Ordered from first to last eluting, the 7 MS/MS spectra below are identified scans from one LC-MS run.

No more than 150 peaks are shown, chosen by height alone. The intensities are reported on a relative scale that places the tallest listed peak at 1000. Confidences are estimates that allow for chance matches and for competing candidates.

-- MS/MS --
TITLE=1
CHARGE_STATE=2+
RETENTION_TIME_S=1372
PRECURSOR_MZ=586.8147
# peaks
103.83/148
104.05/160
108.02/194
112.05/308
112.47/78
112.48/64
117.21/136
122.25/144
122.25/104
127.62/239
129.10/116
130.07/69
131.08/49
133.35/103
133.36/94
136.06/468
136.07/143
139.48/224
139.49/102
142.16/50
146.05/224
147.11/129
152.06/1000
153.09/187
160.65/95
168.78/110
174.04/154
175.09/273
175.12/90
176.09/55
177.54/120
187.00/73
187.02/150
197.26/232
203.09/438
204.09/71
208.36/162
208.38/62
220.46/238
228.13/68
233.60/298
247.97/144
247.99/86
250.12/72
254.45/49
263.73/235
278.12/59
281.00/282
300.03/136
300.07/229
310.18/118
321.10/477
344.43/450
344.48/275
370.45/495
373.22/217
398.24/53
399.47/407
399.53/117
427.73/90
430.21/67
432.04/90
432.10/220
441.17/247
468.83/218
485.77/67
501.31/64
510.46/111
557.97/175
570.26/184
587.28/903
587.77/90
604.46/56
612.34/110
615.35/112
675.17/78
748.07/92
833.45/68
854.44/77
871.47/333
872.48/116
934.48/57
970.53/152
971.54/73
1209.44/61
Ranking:
1. MAVQQNKPTR - firm, 99%
Labelled peaks:
- b_2, 203.09
- y_7, 871.47
- a_2, 175.09
- y_3, 373.22
- Imm-M, 104.05
- y_8, 970.53
- y_7 isotope, 872.48
- y_5, 615.35
- y_1, 175.12
- y_7-NH3^2+, 427.73
- y_7-NH3, 854.44
- y_8 isotope, 971.54
- b_2 isotope, 204.09
- b_4, 430.21
- y_8^2+, 485.77
- y_4, 501.31
- a_2 isotope, 176.09

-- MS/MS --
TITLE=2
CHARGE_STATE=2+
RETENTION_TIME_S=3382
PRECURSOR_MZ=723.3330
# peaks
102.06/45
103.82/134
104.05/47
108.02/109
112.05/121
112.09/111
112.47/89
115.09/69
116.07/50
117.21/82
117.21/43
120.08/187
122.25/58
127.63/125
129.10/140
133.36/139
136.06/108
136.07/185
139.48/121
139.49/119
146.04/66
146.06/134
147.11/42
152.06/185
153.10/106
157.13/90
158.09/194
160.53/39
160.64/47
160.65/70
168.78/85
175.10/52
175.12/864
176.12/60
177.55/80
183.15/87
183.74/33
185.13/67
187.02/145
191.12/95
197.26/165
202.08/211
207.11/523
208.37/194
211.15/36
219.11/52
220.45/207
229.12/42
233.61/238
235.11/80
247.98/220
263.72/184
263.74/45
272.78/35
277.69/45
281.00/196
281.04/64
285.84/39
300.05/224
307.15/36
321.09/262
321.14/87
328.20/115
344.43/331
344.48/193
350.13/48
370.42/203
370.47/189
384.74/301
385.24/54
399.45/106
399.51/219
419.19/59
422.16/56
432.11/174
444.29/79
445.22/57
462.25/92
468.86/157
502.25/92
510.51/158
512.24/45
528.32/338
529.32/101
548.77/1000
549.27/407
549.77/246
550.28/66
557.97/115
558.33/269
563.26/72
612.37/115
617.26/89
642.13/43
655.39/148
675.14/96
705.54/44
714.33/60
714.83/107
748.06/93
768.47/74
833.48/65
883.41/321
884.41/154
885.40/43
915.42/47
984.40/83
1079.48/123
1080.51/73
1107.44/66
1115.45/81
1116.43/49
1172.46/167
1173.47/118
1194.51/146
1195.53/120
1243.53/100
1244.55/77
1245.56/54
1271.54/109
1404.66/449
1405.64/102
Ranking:
1. SFDGRGNYSMGVR - firm, 99%
Labelled peaks:
- y_10^2+, 548.77
- y_1, 175.12
- a_2, 207.11
- y_10^2+ isotope, 549.27
- y_8, 883.41
- y_10^2+ 2nd isotope, 549.77
- y_1-NH3, 158.09
- Imm-F, 120.08
- Imm-Y, 136.07
- b_11, 1172.46
- y_11-NH3, 1194.51
- y_10-NH3, 1079.48
- y_11-NH3 isotope, 1195.53
- b_11 isotope, 1173.47
- Imm-R-NH3, 112.09
- b_12, 1271.54
- precursor-NH3^2+, 714.83
- y_4, 462.25
- b_9, 984.40
- b_10, 1115.45
- b_2, 235.11
- b_5, 563.26
- y_1 isotope, 176.12
- precursor-H2O^2+, 714.33
- y_4-NH3, 445.22
- b_3, 350.13
- Imm-M, 104.05

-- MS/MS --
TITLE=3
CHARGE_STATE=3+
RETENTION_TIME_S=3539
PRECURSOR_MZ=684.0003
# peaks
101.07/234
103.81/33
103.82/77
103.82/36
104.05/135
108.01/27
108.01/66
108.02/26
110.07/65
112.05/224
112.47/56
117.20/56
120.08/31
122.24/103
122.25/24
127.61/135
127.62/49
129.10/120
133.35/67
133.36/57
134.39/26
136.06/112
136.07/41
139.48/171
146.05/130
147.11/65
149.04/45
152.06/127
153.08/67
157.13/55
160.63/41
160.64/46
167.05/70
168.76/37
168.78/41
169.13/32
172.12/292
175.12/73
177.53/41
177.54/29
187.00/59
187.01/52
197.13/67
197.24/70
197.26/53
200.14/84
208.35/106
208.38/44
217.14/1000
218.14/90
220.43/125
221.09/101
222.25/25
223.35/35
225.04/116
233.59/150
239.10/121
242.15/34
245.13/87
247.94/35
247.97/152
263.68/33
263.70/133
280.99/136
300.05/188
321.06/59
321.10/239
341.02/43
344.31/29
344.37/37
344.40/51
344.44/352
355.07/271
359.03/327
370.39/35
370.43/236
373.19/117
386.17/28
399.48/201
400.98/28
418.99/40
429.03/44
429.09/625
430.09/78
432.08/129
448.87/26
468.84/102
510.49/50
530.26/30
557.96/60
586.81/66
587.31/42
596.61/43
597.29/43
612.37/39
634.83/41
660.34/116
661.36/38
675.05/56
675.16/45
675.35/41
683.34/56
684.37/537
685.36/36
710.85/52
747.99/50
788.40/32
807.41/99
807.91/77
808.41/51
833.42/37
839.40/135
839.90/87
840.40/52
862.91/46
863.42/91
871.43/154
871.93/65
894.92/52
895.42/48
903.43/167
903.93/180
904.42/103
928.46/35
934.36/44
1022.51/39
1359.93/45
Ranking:
1. MIQEQTM(ox)LNVADNSGARR - good, 90%
Labelled peaks:
- a_2, 217.14
- Imm-Q, 101.07
- y_16^2+ isotope, 903.93
- y_16^2+, 903.43
- y_16-CH4SO^2+, 871.43
- Imm-M, 104.05
- y_15^2+, 839.40
- b_3, 373.19
- y_6, 660.34
- y_16^2+ 2nd isotope, 904.42
- y_15-CH4SO^2+, 807.41
- a_2 isotope, 218.14
- b_2, 245.13
- y_15^2+ isotope, 839.90
- y_15-CH4SO^2+ isotope, 807.91
- y_1, 175.12
- y_11^2+, 586.81
- y_16-CH4SO^2+ isotope, 871.93
- y_13^2+, 710.85
- y_16-NH3^2+, 894.92
- y_15^2+ 2nd isotope, 840.40
- y_15-CH4SO^2+ 2nd isotope, 808.41
- y_16-NH3^2+ isotope, 895.42
- y_11^2+ isotope, 587.31
- y_9-NH3, 928.46
- y_10^2+, 530.26

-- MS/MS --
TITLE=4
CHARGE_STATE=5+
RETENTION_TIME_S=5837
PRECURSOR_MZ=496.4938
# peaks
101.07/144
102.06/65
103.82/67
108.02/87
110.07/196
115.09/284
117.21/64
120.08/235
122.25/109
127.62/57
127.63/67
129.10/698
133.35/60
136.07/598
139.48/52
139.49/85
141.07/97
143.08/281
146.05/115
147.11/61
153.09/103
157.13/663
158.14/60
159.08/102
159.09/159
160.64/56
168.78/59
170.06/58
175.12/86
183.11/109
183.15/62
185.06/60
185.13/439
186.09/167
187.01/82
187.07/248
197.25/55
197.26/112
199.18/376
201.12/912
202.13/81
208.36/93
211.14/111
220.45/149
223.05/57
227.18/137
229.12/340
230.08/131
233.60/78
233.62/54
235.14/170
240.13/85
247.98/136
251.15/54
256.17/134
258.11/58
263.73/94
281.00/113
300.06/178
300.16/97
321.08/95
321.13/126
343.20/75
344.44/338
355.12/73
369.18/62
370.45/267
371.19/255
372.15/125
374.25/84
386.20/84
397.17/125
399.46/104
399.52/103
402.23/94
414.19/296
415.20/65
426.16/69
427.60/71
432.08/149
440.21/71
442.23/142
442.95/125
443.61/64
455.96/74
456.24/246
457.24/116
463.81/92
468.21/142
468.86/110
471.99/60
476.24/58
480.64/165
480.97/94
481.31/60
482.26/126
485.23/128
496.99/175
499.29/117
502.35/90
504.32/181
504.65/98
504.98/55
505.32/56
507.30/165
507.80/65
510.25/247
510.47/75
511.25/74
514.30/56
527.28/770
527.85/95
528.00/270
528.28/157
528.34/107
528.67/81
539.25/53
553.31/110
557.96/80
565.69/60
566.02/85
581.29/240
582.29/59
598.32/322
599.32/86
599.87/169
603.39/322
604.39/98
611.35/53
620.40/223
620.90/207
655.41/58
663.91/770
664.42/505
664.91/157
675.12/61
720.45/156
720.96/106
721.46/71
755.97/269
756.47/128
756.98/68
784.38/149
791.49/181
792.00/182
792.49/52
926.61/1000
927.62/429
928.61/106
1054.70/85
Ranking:
1. LLDNAAADLAAISGQKPLITKARK - firm, 99%
Labelled peaks:
- y_8, 926.61
- b_5, 527.28
- y_12^2+, 663.91
- y_1-H2O, 129.10
- y_12^2+ isotope, 664.42
- y_8 isotope, 927.62
- a_2, 199.18
- b_6, 598.32
- y_5, 603.39
- y_15^3+, 528.00
- y_14^2+, 755.97
- internal-AADL, 371.19
- b_5-NH3, 510.25
- b_4, 456.24
- b_6-NH3, 581.29
- y_11^2+, 620.40
- y_11^2+ isotope, 620.90
- y_15^2+ isotope, 792.00
- y_14^3+, 504.32
- y_15^2+, 791.49
- y_13^3+, 480.64
- b_5 isotope, 528.28
- y_12^2+ 2nd isotope, 664.91
- y_13^2+, 720.45
- b_8, 784.38
- Imm-Q, 101.07
- b_2, 227.18
- internal-LAA, 256.17
- y_14^2+ isotope, 756.47
- y_12^3+, 442.95
- internal-DNAA, 372.15
- a_5, 499.29
- b_4 isotope, 457.24
- y_8 2nd isotope, 928.61
- y_14^3+ isotope, 504.65
- internal-ADL, 300.16
- y_9^2+, 527.85
- y_13^3+ isotope, 480.97
- y_8^2+, 463.81
- y_4, 502.35
- b_6 isotope, 599.32
- y_9, 1054.70
- y_16^3+ isotope, 566.02
- internal-ISGQ, 386.20
- y_3, 374.25
- b_5-NH3 isotope, 511.25
- y_14^2+ 2nd isotope, 756.98
- y_1, 147.11
- y_13^3+ 2nd isotope, 481.31
- y_16^3+, 565.69
- b_6-NH3 isotope, 582.29
- internal-AAD, 258.11
- y_14^3+ 3rd isotope, 505.32
- y_14^3+ 2nd isotope, 504.98
- y_15^2+ 2nd isotope, 792.49

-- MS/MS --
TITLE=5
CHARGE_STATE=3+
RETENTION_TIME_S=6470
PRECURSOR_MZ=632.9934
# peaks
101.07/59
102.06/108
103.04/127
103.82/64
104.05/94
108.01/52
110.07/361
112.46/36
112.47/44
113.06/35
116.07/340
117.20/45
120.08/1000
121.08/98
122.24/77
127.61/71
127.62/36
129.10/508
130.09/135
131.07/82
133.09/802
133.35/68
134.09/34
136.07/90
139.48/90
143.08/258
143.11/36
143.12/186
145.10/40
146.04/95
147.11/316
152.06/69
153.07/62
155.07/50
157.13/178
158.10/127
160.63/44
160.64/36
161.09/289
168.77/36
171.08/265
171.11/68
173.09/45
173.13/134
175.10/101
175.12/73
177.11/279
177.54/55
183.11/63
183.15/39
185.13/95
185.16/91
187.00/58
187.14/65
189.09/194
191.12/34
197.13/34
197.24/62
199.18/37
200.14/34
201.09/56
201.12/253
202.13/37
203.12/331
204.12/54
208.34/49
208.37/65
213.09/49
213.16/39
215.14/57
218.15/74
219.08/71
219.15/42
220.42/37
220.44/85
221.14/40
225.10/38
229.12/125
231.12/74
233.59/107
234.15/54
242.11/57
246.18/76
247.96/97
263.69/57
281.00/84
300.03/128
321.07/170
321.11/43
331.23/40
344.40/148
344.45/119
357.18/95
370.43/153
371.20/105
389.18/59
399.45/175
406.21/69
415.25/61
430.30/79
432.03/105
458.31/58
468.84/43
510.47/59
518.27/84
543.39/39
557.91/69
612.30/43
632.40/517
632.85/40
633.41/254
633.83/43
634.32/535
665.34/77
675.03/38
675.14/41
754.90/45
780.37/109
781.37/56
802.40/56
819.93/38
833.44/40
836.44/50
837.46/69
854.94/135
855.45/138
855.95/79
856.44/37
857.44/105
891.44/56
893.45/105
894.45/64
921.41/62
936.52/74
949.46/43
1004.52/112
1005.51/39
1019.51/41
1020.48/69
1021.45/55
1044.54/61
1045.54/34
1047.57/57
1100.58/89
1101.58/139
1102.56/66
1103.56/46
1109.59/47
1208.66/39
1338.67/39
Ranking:
1. STAEIRQAFLDFFHSK - firm, 99%
Labelled peaks:
- Imm-F, 120.08
- y_1-H2O, 129.10
- Imm-H, 110.07
- y_1, 147.11
- a_2, 161.09
- b_2-H2O, 171.08
- b_2, 189.09
- y_14^2+ isotope, 855.45
- y_1-NH3, 130.09
- y_14^2+, 854.94
- b_9, 1004.52
- y_6, 780.37
- Imm-E, 102.06
- b_8, 857.44
- y_3, 371.20
- y_7, 893.45
- Imm-F isotope, 121.08
- b_10-NH3, 1100.58
- y_4, 518.27
- y_14^2+ 2nd isotope, 855.95
- y_5, 665.34
- y_7 isotope, 894.45
- Imm-Q, 101.07
- b_3-H2O, 242.11
- y_6 isotope, 781.37
- y_2, 234.15
- y_12^2+, 754.90

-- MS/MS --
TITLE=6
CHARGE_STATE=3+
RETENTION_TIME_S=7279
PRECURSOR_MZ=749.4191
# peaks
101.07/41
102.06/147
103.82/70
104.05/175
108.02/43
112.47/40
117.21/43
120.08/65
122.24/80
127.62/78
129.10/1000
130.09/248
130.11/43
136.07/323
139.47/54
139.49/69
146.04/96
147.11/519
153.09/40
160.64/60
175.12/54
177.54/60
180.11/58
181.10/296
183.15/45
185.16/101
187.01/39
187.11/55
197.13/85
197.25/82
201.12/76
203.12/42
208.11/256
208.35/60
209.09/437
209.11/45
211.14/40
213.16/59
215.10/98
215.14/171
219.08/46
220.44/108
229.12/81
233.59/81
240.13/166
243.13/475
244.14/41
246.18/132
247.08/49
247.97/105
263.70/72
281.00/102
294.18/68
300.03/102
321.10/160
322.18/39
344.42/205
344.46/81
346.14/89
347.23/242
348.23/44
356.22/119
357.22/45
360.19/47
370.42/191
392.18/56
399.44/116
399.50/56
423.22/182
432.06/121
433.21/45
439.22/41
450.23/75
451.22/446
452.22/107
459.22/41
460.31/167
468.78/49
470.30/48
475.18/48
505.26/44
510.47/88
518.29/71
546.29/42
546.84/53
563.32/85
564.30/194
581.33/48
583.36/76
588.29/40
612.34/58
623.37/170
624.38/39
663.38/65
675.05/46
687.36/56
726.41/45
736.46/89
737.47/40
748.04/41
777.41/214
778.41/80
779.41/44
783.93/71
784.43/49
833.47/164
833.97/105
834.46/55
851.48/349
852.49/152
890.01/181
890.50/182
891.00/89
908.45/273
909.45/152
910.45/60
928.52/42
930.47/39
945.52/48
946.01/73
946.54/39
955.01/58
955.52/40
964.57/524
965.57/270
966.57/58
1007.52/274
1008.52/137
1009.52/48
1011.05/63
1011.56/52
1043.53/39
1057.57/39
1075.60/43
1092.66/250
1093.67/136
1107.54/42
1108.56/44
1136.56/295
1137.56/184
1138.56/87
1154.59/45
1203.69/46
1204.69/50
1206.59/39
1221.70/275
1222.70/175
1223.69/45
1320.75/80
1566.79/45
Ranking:
1. QPLELVDMVEKLDLYITVK - firm, 99%
Labelled peaks:
- y_1-H2O, 129.10
- y_8, 964.57
- y_1, 147.11
- internal-LE, 243.13
- b_4-NH3, 451.22
- b_2-NH3, 209.09
- y_7, 851.48
- Imm-Y, 136.07
- b_10-H2O, 1136.56
- y_10, 1221.70
- b_9-H2O, 1007.52
- b_8-H2O, 908.45
- y_8 isotope, 965.57
- b_2-H2O, 208.11
- y_9, 1092.66
- y_1-NH3, 130.09
- y_3, 347.23
- b_7-H2O, 777.41
- b_5-NH3, 564.30
- b_10-H2O isotope, 1137.56
- y_15^2+, 890.01
- Imm-M, 104.05
- y_10 isotope, 1222.70
- internal-IT, 215.14
- y_5, 623.37
- y_4, 460.31
- y_14^2+, 833.47
- y_7 isotope, 852.49
- b_8-H2O isotope, 909.45
- Imm-E, 102.06
- b_9-H2O isotope, 1008.52
- y_9 isotope, 1093.67
- y_2, 246.18
- internal-LEL, 356.22
- b_4-NH3 isotope, 452.22
- y_14^2+ isotope, 833.97
- internal-LV-CO, 185.16
- internal-VD, 215.10
- y_6, 736.46
- internal-VDM, 346.14
- b_5-H2O, 563.32
- internal-IT-H2O, 197.13
- internal-VE, 229.12
- b_7-H2O isotope, 778.41
- internal-TV, 201.12
- b_4-H2O, 450.23
- y_16-NH3^2+, 946.01
- y_13^2+, 783.93
- b_6-NH3, 663.38
- y_17^2+, 1011.05
- b_8-H2O 2nd isotope, 910.45
- internal-LV, 213.16
- internal-DLY, 392.18
- internal-VD-CO, 187.11
- y_9^2+, 546.84
- y_17^2+ isotope, 1011.56
- y_10-NH3, 1204.69
- y_13^2+ isotope, 784.43
- internal-DM, 247.08
- b_5, 581.33
- y_16-H2O^2+, 945.52
- internal-VEKL, 470.30
- y_10-H2O, 1203.69
- internal-DM-CO, 219.08
- y_12^2+, 726.41
- b_2-H2O isotope, 209.11
- internal-LEL isotope, 357.22
- internal-PL-CO, 183.15
- b_10, 1154.59
- b_7-H2O 2nd isotope, 779.41
- internal-LDLY, 505.26
- y_3 isotope, 348.23
- y_1-H2O isotope, 130.11
- a_1, 101.07
- internal-LE isotope, 244.14
- y_6 isotope, 737.47
- internal-PL, 211.14
- y_5 isotope, 624.38
- y_8-H2O, 946.54
- b_3-NH3, 322.18

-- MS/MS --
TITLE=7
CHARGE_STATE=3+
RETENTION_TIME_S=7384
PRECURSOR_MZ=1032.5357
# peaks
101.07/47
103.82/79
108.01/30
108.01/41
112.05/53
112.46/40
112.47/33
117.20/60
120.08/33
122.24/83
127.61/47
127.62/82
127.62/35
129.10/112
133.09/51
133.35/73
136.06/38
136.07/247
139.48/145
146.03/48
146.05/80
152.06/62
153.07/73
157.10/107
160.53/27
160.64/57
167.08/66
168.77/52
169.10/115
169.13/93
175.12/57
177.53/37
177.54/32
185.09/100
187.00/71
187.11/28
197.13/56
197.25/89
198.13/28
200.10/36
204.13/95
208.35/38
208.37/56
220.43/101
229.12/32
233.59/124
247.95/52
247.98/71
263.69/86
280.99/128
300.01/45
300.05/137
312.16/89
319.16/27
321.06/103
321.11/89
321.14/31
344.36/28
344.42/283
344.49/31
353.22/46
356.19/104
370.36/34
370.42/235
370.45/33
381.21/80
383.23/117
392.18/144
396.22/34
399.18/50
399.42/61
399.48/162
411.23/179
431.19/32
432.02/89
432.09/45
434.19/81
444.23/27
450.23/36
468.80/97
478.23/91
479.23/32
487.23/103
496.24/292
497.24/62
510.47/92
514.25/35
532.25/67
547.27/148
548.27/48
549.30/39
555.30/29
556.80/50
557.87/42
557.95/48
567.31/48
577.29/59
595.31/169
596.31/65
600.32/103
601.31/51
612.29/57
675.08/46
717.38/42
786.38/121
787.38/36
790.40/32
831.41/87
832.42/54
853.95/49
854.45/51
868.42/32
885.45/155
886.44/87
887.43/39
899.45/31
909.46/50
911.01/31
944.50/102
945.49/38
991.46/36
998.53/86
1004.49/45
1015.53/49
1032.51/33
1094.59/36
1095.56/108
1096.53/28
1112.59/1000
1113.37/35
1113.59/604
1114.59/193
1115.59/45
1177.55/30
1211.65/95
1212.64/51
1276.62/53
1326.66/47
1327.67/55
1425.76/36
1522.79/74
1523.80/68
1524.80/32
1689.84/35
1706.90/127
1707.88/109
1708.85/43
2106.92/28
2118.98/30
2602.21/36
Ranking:
1. GVQAMLDAVIDYLPSPVDVPAINGILDDGK - firm, 99%
Labelled peaks:
- y_11, 1112.59
- y_11 isotope, 1113.59
- internal-PSPVD, 496.24
- Imm-Y, 136.07
- y_11 2nd isotope, 1114.59
- internal-PSPVDV, 595.31
- b_9, 885.45
- y_5, 547.27
- internal-IDY, 392.18
- y_17, 1706.90
- b_8, 786.38
- a_2, 129.10
- b_11-H2O, 1095.56
- b_2, 157.10
- b_4, 356.19
- b_6, 600.32
- b_5, 487.23
- y_9, 944.50
- y_2, 204.13
- y_12, 1211.65
- internal-PVD, 312.16
- y_8, 831.41
- b_10, 998.53
- y_4, 434.19
- internal-PSPV, 381.21
- y_15, 1522.79
- y_15 isotope, 1523.80
- internal-PSPVDV isotope, 596.31
- internal-PSPVD isotope, 497.24
- y_13 isotope, 1327.67
- y_8 isotope, 832.42
- b_12, 1276.62
- y_17^2+ isotope, 854.45
- y_11^2+, 556.80
- y_10, 1015.53
- y_17^2+, 853.95
- y_5 isotope, 548.27
- Imm-Q, 101.07
- y_13, 1326.66
- y_11 3rd isotope, 1115.59
- y_7, 717.38
- y_9 isotope, 945.49
- y_11-H2O, 1094.59
- b_8 isotope, 787.38
- y_14, 1425.76
- y_17-NH3, 1689.84
- internal-PAIN, 396.22
- b_9-NH3, 868.42
- y_15 2nd isotope, 1524.80
- internal-AMLD, 431.19
- b_11-NH3, 1096.53
- y_2-NH3, 187.11
- y_3, 319.16
- internal-QAML, 444.23

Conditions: A multicistronic plasmid carrying several genes relevant to a synthetic cell, forming a partial minimal genome, was expressed in the recombinant PURE cell-free system. Sample conditions: material: cell-free expression reaction (PURE system); time: 16 h at 37 °C; extract: tryptic digest. The digest was prepared with trypsin. The mass spectrometer used for acquisition was Q Exactive.